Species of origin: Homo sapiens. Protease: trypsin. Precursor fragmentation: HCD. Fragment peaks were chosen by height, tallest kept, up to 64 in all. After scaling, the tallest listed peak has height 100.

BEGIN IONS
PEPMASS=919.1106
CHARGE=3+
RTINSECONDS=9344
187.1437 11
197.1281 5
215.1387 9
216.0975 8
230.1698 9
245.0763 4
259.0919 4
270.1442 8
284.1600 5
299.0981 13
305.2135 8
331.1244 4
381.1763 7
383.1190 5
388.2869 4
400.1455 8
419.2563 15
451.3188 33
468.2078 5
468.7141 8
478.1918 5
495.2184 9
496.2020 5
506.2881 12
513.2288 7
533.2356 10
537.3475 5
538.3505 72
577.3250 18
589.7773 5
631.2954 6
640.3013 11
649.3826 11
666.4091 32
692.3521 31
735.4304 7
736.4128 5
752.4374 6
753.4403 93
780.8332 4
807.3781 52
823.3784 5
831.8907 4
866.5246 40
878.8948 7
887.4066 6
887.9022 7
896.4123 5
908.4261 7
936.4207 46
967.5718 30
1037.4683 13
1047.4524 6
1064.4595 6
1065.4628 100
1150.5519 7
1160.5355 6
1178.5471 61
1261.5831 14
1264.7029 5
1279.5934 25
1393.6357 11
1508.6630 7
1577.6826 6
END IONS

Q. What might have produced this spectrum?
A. {"[TMTpro]-NSADDEELTNDS[Phospho]LTLSQSK[TMTpro]": "99%"}

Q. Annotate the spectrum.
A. y1 +K[TMTpro] 451.3188, y2 +S 538.3505, y3 +Q 666.4091, y4 +S 753.4403, y5 +L 866.5246, y6 +T 967.5718, b1 +[TMTpro]-N 419.2563, b2 +S 506.2881, b3 +A 577.3250, b4 +D 692.3521, b5 +D 807.3781, b6 +E 936.4207, b7 +E 1065.4628, b8 +L 1178.5471, b9 +T 1279.5934, b10 +N 1393.6357, b11 +D 1508.6630, y3-NH3 649.3826, y4-H2O 735.4304, y4-NH3 736.4128, y9-H3PO4 1264.7029, b7-H2O 1047.4524, b8-H2O 1160.5355, b9-H2O 1261.5831, b12-H3PO4 1577.6826, a6 908.4261, a7 1037.4683, a8 1150.5519, int. LT-CO 187.1437, int. LT-H2O 197.1281, int. LT 215.1387, int. TN 216.0975, int. DE 245.0763, int. EE 259.0919, int. TND 331.1244, int. S[Phospho]LTL 495.2184, whole tag 305.2135

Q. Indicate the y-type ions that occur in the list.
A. y1, y2, y3, y4, y5 and y6.

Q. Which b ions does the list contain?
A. b1, b2, b3, b4, b5, b6, b7, b8, b9, b10 and b11.

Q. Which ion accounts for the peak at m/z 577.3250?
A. You are looking at b3 at m/z 577.3250, which corresponds to the first 3 residues (NSA), charge 1+.

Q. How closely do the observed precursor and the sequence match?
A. The calculated m/z is 919.1104, so the error is +0.2 ppm.